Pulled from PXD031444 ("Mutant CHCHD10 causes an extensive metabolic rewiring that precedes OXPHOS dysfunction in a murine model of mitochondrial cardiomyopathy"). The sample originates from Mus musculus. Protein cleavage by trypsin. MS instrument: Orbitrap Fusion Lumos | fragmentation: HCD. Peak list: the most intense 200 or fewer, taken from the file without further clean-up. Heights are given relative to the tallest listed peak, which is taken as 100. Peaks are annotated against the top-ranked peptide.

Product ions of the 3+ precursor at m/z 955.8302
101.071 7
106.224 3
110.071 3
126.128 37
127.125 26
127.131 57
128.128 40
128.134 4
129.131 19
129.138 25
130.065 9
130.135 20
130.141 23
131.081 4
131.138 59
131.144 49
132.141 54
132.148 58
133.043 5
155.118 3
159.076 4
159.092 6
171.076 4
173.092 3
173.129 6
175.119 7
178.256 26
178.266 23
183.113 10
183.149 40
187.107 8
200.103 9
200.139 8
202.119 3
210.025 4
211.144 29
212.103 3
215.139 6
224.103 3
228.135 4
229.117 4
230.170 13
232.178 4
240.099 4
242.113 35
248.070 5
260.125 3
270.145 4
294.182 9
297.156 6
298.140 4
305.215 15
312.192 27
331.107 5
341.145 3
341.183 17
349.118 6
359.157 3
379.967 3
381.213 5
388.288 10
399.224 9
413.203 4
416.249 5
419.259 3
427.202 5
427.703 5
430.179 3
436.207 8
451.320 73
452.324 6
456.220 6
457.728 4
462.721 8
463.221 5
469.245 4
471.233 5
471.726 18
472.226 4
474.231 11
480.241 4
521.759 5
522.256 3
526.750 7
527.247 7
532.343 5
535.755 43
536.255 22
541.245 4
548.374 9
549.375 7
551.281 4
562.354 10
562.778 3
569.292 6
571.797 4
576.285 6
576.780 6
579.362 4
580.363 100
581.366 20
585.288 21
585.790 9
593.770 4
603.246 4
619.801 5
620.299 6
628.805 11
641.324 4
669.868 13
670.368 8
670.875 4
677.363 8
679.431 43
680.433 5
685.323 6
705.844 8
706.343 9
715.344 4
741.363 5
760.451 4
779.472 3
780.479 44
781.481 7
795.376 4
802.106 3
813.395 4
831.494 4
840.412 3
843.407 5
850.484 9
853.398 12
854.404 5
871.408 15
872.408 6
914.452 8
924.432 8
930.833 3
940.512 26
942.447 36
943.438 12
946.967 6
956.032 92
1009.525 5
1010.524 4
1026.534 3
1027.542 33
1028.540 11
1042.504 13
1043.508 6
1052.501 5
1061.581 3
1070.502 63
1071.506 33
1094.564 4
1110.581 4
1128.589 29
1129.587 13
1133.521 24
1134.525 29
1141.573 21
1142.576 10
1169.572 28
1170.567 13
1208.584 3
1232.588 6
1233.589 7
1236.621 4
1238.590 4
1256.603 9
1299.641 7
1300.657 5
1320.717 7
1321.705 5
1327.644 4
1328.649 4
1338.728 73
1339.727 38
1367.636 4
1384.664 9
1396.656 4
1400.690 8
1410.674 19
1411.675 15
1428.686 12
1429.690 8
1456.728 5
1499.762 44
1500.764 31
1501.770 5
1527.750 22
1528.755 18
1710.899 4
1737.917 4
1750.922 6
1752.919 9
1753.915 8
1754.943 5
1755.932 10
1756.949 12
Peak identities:
101.07: immonium Q
126.13: reporter
127.13: reporter
127.13: reporter
128.13: reporter
128.13: reporter
129.13: reporter
129.14: reporter
130.14: reporter
130.14: reporter
131.08: int(SA-CO)
131.14: reporter
131.14: reporter
132.14: reporter
132.15: reporter
133.04: immonium C(cam)
159.08: int(SA)
159.09: immonium W
173.09: int(AT)
183.15: int(PI-CO)
187.11: int(VS)
200.10: int(AQ)
200.14: int(QV-CO)
211.14: int(PI)
212.10: int(PN)
215.14: int(IT)
228.14: int(QV)
229.12: int(VE)
242.11: int(SAT-H2O)
248.07: int(SC[+57.0215])
260.13: int(SAT)
294.18: int(PIT-H2O)
305.22: intact tag
312.19: int(PIT)
331.11: int(TSC[+57.0215]-H2O)
349.12: int(TSC[+57.0215])
399.22: int(PITS)
427.20: b7-H2O 2+
436.21: b7 2+
451.32: y1
452.32: y1 13C
456.22: b4-H2O
462.72: b8-H2O 2+
463.22: b8-H2O 2+ 13C
471.73: b8 2+
472.23: b8 2+ 13C
474.23: b4
526.75: b9-H2O 2+
527.25: b9-NH3 2+
535.76: b9 2+
536.26: b9 2+ 13C
562.35: y2-H2O
576.29: b10-H2O 2+
580.36: y2
581.37: y2 13C
585.29: b10 2+
585.79: b10 2+ 13C
619.80: b11-H2O 2+
620.30: b11-H2O 2+ 13C
628.81: b11 2+
669.87: y9 2+
670.37: y9 2+ 13C
670.88: y9 2+ 13C2
679.43: y3
680.43: y3 13C
685.32: b6
705.84: b13-H2O 2+
706.34: b13-H2O 2+ 13C
780.48: y4
781.48: y4 13C
843.41: a7
853.40: b7-H2O
854.40: b7-H2O 13C
871.41: b7
872.41: b7 13C
914.45: a8
924.43: b8-H2O
940.51: y5
942.45: b8
1009.53: y6-H2O
1010.52: y6-H2O 13C
1027.54: y6
1028.54: y6 13C
1042.50: a9
1043.51: a9 13C
1052.50: b9-H2O
1070.50: b9
1071.51: b9 13C
1110.58: y7-H2O
1128.59: y7
1129.59: y7 13C
1141.57: a10
1142.58: a10 13C
1169.57: b10
1170.57: b10 13C
1238.59: b11-H2O
1256.60: b11
1299.64: a12
1320.72: y9-H2O
1327.64: b12
1328.65: b12 13C
1338.73: y9
1339.73: y9 13C
1400.69: a13
1410.67: b13-H2O
1411.68: b13-H2O 13C
1428.69: b13
1429.69: b13 13C
1499.76: a14
1500.76: a14 13C
1501.77: a14 13C2
1527.75: b14
1528.76: b14 13C
Top hit: ETSRPNWAQVSATVPITSC[+57.0215]TVEK[+304.2071]
How sure: 99%
Competing matches: none
Theoretical neutral mass: 2864.4663 Da | Error: +0.9 ppm | Matched intensity: 76% | Bonds covered: 17 of 22 | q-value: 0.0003 | From protein: Titin (Ttn, A2ASS6) | Protein positions: 21218-21240 | Taxon: Mus musculus | Stretches of unproven order: E1-R4, P5-N6, P15-I16